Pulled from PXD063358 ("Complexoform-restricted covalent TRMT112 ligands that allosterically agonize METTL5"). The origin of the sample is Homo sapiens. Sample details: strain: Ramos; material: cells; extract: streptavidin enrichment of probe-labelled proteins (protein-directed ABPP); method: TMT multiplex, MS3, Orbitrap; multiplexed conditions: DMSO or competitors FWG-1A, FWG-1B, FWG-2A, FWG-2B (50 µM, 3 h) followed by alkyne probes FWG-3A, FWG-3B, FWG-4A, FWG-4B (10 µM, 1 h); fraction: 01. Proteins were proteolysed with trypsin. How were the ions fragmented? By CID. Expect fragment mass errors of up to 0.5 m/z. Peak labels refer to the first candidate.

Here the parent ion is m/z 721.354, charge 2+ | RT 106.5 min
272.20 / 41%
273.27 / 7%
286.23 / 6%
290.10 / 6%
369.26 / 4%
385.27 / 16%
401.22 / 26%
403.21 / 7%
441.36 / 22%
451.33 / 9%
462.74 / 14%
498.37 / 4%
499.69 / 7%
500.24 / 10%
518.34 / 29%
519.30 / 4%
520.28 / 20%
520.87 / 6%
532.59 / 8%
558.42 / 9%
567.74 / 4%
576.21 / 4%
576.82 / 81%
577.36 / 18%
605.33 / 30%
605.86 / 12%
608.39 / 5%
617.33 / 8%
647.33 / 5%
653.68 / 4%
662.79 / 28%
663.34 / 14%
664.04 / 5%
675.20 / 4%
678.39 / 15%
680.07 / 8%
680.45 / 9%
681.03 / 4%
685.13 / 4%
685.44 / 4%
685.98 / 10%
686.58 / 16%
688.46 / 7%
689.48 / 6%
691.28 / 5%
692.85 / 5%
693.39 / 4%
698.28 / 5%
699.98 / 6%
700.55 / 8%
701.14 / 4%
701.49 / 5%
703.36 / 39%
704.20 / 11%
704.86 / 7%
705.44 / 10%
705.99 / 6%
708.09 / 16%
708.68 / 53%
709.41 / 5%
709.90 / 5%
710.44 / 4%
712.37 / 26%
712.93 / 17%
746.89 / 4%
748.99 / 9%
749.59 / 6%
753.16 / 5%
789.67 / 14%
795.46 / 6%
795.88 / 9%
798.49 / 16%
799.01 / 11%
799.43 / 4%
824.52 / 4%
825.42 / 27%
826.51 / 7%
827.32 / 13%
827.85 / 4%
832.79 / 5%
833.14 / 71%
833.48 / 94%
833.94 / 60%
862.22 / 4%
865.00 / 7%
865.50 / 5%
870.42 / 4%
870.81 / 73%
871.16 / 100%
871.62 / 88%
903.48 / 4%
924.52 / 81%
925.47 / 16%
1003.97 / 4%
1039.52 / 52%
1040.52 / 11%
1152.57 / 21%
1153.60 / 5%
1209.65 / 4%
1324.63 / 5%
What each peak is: {"290.10": "y3", "403.21": "y4", "518.34": "y5", "617.33": "y6", "678.39": "b3", "825.42": "b4", "924.52": "b5", "1039.52": "b6", "1152.57": "b7", "1209.65": "b8", "1324.63": "b9", "272.20": "y3-H2O", "385.27": "y4-H2O", "500.24": "y5-H2O", "712.37": "precursor-H2O++", "519.30": "y5 13C", "826.51": "b4 13C", "925.47": "b5 13C", "1040.52": "b6 13C", "1153.60": "b7 13C"}
Shortlist:
- (tmtpro)-EDEFVDLGDV (very high)
Protein's organism: Homo sapiens | Observed mass: 1440.693 Da